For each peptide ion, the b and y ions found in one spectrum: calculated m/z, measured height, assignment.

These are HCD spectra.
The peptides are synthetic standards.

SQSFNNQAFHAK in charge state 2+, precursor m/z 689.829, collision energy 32
peak 147.113 I=17 <y(1)>
peak 216.098 I=100 <b(2)>
peak 218.150 I=30 <y(2)>
peak 303.130 I=31 <b(3)>
peak 355.209 I=53 <y(3)>
peak 502.277 I=25 <y(4)>
peak 538.767 I=11 <y(9)++>
peak 573.314 I=34 <y(5)>
peak 582.283 I=20 <y(10)++>
peak 701.373 I=13 <y(6)>
peak 815.416 I=32 <y(7)>
peak 929.459 I=52 <y(8)>
peak 1076.527 I=51 <y(9)>
peak 1163.559 I=84 <y(10)>

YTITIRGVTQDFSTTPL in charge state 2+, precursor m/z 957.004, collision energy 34
peak 132.102 I=2 <y(1)>
peak 229.155 I=100 <y(2)>
peak 265.118 I=10 <b(2)>
peak 330.202 I=10 <y(3)>
peak 479.250 I=4 <b(4)>
peak 748.435 I=6 <b(6)>
peak 805.457 I=3 <b(7)>
peak 904.525 I=8 <b(8)>
peak 1005.573 I=4 <b(9)>
peak 1133.631 I=3 <b(10)>
peak 1248.658 I=28 <b(11)>
peak 1395.727 I=4 <b(12)>
peak 1482.759 I=4 <b(13)>
peak 1583.806 I=2 <b(14)>
peak 1684.854 I=3 <b(15)>

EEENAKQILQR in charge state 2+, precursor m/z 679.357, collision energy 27
peak 175.119 I=50 <y(1)>
peak 303.178 I=42 <y(2)>
peak 388.135 I=13 <b(3)>
peak 416.262 I=80 <y(3)>
peak 485.793 I=34 <y(8)++>
peak 529.346 I=36 <y(4)>
peak 550.315 I=24 <y(9)++>
peak 614.836 I=9 <y(10)++>
peak 657.404 I=100 <y(5)>
peak 701.310 I=15 <b(6)>
peak 942.453 I=17 <b(8)>
peak 970.579 I=41 <y(8)>
peak 1055.537 I=14 <b(9)>
peak 1099.622 I=28 <y(9)>
peak 1183.595 I=10 <b(10)>

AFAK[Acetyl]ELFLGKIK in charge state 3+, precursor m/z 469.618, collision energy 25
peak 147.113 I=2 <y(1)>
peak 219.113 I=14 <b(2)>
peak 260.197 I=1 <y(2)>
peak 279.702 I=3 <y(5)++>
peak 290.150 I=1 <b(3)>
peak 353.237 I=3 <y(6)++>
peak 409.779 I=2 <y(7)++>
peak 445.313 I=16 <y(4)>
peak 460.255 I=1 <b(4)>
peak 474.300 I=2 <y(8)++>
peak 558.397 I=16 <y(5)>
peak 559.353 I=14 <y(9)++>
peak 589.298 I=5 <b(5)>
peak 594.871 I=100 <y(10)++>
peak 668.405 I=22 <y(11)++>
peak 702.382 I=8 <b(6)>
peak 705.466 I=9 <y(6)>
peak 818.550 I=5 <y(7)>
peak 849.451 I=4 <b(7)>
peak 947.592 I=8 <y(8)>

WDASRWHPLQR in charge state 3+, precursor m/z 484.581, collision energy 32
peak 175.119 I=14 <y(1)>
peak 257.161 I=26 <y(4)++>
peak 302.114 I=4 <b(2)>
peak 303.178 I=8 <y(2)>
peak 325.690 I=2 <y(5)++>
peak 416.262 I=13 <y(3)>
peak 470.215 I=3 <b(7)++>
peak 513.314 I=66 <y(4)>
peak 540.297 I=9 <y(8)++>
peak 575.815 I=58 <y(9)++>
peak 616.284 I=4 <b(5)>
peak 633.329 I=100 <y(10)++>
peak 639.312 I=2 <b(10)++>
peak 650.373 I=4 <y(5)>
peak 802.363 I=2 <b(6)>
peak 836.453 I=5 <y(6)>
peak 939.422 I=5 <b(7)>

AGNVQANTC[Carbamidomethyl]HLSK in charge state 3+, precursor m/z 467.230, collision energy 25
peak 129.066 I=36 <b(2)>
peak 147.113 I=7 <y(1)>
peak 234.145 I=20 <y(2)>
peak 243.109 I=51 <b(3)>
peak 342.177 I=32 <b(4)>
peak 347.229 I=7 <y(3)>
peak 373.187 I=3 <y(6)++>
peak 430.208 I=12 <y(7)++>
peak 465.727 I=75 <y(8)++>
peak 470.236 I=4 <b(5)>
peak 484.288 I=8 <y(4)>
peak 529.756 I=97 <y(9)++>
peak 579.290 I=81 <y(10)++>
peak 636.312 I=73 <y(11)++>
peak 644.318 I=19 <y(5)>
peak 664.822 I=100 <y(12)++>
peak 745.366 I=15 <y(6)>
peak 859.409 I=23 <y(7)>
peak 930.446 I=44 <y(8)>
peak 1058.505 I=12 <y(9)>